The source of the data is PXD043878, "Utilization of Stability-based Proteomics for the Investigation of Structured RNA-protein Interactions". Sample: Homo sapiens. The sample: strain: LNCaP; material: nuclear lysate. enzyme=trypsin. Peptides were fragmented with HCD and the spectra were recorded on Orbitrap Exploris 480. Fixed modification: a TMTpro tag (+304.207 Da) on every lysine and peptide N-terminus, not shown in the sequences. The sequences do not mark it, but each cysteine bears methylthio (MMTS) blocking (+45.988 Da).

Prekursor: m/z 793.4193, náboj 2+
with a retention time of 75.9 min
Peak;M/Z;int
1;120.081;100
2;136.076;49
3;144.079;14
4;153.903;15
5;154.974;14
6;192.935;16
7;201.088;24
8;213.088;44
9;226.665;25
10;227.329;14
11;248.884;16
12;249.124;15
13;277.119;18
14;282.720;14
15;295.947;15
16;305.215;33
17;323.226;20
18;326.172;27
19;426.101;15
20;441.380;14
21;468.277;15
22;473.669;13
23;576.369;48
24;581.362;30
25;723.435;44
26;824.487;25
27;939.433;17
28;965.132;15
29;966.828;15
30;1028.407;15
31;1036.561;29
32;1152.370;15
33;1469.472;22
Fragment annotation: 576.369 is b3 +TGL, 723.435 is b4 +F, 824.487 is b5 +T, 1036.561 is b7 +PD, 201.088 is y2-18, 326.172 is internal-PDL, 120.081 is immonium F, 305.215 is whole tag
Sequences that fit:
* TGLFTPDLAFEA 65%
Neutral mass: 1584.824 Da